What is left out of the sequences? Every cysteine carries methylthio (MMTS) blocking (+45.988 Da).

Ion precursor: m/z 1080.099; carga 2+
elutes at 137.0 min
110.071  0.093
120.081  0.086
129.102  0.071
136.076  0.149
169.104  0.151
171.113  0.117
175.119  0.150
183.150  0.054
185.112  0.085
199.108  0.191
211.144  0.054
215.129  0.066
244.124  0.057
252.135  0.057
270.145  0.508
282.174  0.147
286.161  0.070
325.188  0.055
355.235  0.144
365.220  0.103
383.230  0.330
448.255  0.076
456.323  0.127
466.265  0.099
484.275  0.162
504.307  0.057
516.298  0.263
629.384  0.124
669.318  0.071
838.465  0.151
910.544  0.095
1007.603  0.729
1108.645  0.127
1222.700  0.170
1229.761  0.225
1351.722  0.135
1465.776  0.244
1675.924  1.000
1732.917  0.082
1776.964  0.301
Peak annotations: y1 +R at 175.119, y4 +PIM at 516.298, y5 +L at 629.384, y8 +PAI at 910.544, y9 +P at 1007.603, y10 +T at 1108.645, y11 +N at 1222.700, y12 +E at 1351.722, y13 +N at 1465.776, y15 +PI at 1675.924, y15++ at 838.465, y16 +T at 1776.964, b2 +TP at 199.108, b3 +A at 270.145, b4 +I at 383.230, b5 +T at 484.275, b3-H2O at 252.135, b4-H2O at 365.220, b5-H2O at 466.265, a2 at 171.113, a4 at 355.235, internal PI-CO at 183.150, internal PI at 211.144, internal PIN at 325.188, internal PINENT at 669.318
Call: TPAITPINENTPPAILPIMR
Confidence: high
Other candidates: n/a
Elemental formula: C97H163N25O28S; Explained intensity: 78%; Taxon: Gallus gallus; Neutral mass: 2158.183 Da

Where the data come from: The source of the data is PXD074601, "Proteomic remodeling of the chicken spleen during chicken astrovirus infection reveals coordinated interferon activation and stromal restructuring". Species of origin: Gallus gallus. Sample details: strain: specific-pathogen-free White Leghorn; material: spleen; time: 4 days post-infection. The proteins had been digested by trypsin. Note that the instrument was Q Exactive.